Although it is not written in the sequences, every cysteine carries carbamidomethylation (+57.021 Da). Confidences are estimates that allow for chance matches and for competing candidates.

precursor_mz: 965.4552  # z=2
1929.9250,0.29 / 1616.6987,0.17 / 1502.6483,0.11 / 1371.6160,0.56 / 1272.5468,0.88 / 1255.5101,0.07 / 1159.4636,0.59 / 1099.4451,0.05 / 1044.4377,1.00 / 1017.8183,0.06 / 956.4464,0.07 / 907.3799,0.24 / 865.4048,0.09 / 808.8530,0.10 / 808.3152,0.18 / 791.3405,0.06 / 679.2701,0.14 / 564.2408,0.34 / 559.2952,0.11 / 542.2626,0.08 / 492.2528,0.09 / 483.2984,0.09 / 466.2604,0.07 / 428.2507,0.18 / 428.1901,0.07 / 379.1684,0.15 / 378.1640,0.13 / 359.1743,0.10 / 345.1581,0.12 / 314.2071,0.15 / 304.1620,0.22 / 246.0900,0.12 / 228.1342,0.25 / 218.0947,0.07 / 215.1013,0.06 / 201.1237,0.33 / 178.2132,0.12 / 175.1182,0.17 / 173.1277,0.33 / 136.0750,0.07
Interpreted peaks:
| m/z | ion |
|---|---|
| 175.12 | y(1) +R |
| 304.16 | y(2) +E |
| 564.24 | y(4) +ME |
| 679.27 | y(5) +D |
| 808.32 | y(6) +E |
| 907.38 | y(7) +V |
| 1044.44 | y(8) +H |
| 1159.46 | y(9) +D |
| 1272.55 | y(10) +L |
| 1371.62 | y(11) +V |
| 1502.65 | y(12) +M |
| 1616.70 | y(13) +N |
| 808.85 | y(13)^2 |
| 865.40 | y(14)^2 +I |
| 201.12 | b(2) +SL |
| 314.21 | b(3) +I |
| 428.25 | b(4) +N |
| 559.30 | b(5) +M |
| 1255.51 | y(10)-NH3 |
| 542.26 | b(5)-NH3 |
| 173.13 | a(2) |
| 956.45 | precursor-H2O^2 |
| 218.09 | internal NM-CO |
| 228.13 | internal IN |
| 246.09 | internal NM |
| 345.16 | internal NMV |
| 359.17 | internal INM |
Sequence: SLINMVLDHVEDMEER
Confidence: almost certain
Modifications: none
Calculated mass: 1928.8972 Da
Precursor error: -0.7 ppm
Matched intensity: 84%
Backbone bonds with an ion: 13 of 15
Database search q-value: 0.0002
Order not shown by the fragments: S1-L2, M13-E14

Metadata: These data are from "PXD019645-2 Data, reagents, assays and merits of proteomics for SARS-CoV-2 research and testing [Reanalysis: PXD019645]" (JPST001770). Digestion was done with trypsin. Instrument = Orbitrap Fusion Lumos.